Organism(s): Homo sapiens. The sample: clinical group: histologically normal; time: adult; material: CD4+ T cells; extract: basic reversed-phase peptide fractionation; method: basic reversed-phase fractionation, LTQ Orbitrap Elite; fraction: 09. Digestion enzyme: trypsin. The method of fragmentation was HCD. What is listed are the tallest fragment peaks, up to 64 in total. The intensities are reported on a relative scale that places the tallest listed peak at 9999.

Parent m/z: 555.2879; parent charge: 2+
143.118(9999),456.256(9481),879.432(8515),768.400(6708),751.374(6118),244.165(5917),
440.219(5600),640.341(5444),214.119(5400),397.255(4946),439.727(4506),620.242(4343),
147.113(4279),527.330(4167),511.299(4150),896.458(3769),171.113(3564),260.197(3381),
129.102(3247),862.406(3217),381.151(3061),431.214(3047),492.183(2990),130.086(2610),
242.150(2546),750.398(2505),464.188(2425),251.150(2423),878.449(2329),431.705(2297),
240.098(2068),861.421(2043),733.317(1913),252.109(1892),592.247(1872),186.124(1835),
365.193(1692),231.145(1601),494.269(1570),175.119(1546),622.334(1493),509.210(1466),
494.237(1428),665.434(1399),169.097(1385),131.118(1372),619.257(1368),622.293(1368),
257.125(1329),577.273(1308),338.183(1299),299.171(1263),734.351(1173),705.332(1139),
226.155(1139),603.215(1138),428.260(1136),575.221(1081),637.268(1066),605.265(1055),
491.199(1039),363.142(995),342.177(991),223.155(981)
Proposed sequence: [Carbamyl]-GLQQENHLK
Conf.: very high
Molecular formula: C46H76N16O16 | Monoisotopic mass: 1108.5625 Da | Error: -1.1 ppm | Matched intensity: 52% | Protein: Ubiquitin-associated and SH3 domain-containing protein B (UBASH3B, Q8TF42) | Taxon: Homo sapiens | Measured neutral mass: 1108.561 Da | Stretches of unproven order: G1-L2
Peak annotations: 129.102 [y1-H2O], 130.086 [y1-NH3], 147.113 [y1], 186.124 [a2], 214.119 [b2], 223.155 [internal HL-CO], 242.150 [internal LQ], 251.150 [internal HL], 252.109 [internal NH], 257.125 [internal QQ], 260.197 [y2], 342.177 [b3], 363.142 [internal ENH-H2O], 365.193 [internal NHL], 381.151 [internal ENH], 397.255 [y3], 439.727 [y7-H2O++], 440.219 [y7-NH3++], 494.237 [internal ENHL], 494.269 [y4-NH3], 509.210 [internal QENH], 511.299 [y4], 622.334 [y5-H2O], 640.341 [y5], 751.374 [y6-NH3], 768.400 [y6], 878.449 [y7-H2O], 879.432 [y7-NH3], 896.458 [y7]